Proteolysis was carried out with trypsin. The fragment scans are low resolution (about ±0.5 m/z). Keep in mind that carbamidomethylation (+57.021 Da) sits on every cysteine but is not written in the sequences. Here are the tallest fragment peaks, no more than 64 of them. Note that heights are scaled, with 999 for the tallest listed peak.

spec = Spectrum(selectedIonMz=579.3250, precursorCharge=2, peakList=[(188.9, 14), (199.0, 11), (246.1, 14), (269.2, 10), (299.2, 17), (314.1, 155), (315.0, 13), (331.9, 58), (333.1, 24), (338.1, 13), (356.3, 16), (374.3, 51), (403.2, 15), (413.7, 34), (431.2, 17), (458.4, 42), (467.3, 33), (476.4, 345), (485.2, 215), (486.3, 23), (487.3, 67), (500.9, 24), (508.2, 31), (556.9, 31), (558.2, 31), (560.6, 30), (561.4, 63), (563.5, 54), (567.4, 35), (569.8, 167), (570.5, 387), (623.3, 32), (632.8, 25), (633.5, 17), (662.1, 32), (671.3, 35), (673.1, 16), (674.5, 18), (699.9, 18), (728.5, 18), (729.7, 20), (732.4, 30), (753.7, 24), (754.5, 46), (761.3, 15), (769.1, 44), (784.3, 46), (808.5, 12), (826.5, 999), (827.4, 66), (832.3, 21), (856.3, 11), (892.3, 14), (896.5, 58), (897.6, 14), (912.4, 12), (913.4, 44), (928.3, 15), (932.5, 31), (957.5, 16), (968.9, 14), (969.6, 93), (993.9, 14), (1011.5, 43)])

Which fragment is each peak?
374.3: y3, 487.3: y4, 826.5: y7, 969.6: y8, 485.2: y8^2, 558.2: b5, 671.3: b6, 784.3: b7, 1011.5: b9, 476.4: y8-H2O^2, 314.1: b3-H2O, 570.5: precursor-H2O^2, 827.4: y7 iso1

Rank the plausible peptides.
STE(me)PELIQVK
Est. probability: 0.90
Competing matches: -